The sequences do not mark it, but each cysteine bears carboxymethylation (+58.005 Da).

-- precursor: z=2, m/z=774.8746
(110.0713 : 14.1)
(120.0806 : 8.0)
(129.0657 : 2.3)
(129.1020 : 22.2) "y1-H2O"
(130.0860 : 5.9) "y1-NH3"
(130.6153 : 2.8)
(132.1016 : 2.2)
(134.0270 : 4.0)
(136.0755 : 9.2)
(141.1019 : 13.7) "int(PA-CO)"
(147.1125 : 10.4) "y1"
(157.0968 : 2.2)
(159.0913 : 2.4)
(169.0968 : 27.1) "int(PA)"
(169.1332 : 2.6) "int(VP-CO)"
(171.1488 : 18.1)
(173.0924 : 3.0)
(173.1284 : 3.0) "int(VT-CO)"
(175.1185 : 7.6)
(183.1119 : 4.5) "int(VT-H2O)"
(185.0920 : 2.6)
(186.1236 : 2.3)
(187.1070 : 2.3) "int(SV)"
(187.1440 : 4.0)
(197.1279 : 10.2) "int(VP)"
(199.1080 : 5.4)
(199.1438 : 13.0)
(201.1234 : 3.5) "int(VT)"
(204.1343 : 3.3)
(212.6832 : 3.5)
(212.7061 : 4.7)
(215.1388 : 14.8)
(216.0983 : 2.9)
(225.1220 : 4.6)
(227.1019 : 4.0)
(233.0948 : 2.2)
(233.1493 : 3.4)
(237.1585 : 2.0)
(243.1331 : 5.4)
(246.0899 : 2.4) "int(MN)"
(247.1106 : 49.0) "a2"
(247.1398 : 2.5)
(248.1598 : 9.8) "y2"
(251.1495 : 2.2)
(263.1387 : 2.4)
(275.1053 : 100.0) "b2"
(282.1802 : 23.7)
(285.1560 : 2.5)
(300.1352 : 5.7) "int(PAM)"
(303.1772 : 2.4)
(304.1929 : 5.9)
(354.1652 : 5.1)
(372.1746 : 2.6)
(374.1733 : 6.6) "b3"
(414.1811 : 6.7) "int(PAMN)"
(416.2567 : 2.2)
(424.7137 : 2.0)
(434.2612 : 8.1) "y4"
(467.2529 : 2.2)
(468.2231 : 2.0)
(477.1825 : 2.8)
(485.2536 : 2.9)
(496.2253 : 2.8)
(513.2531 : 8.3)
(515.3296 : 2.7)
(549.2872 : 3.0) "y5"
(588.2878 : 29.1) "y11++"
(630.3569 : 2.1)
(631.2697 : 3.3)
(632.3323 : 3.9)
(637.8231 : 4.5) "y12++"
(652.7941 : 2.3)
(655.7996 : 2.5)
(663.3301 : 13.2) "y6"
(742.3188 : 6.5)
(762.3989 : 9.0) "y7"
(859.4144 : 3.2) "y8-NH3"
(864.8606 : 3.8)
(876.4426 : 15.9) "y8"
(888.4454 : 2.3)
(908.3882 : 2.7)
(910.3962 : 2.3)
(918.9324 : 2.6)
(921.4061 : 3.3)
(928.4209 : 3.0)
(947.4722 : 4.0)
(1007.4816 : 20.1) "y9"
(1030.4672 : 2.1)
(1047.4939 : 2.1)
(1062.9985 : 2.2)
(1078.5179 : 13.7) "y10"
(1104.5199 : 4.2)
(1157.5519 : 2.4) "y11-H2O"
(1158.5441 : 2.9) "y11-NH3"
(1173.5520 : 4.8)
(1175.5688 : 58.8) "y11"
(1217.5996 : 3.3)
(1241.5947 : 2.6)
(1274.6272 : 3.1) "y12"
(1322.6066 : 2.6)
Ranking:
- LCVPAMNVNDSVTK (0.99)
Modified residues: only the fixed ones; Chemical formula: C64H109N17O23S2; Intensity explained: 61%; Bond coverage: 11 of 13; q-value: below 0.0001; Precursor neutral mass: 1547.735 Da; Order not fixed by the main ion series: L1-C2, S11-V12

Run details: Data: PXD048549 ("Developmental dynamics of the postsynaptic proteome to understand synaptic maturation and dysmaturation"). Organisms in this study: Callithrix jacchus and Mus musculus. Postsynaptic density purified by differential and sucrose gradient centrifugation; reduction, carboxymethylation, desalting, trypsin digestion; nano-LC C18 250 min gradient on Q Exactive HF-X, positive mode, top-10 data-dependent acquisition, label-free quantification. The sample: health: normal; time: adult; extract: postsynaptic density fraction. Proteolysis was carried out with trypsin. Mass spectrometer Q Exactive HF-X, fragmentation HCD.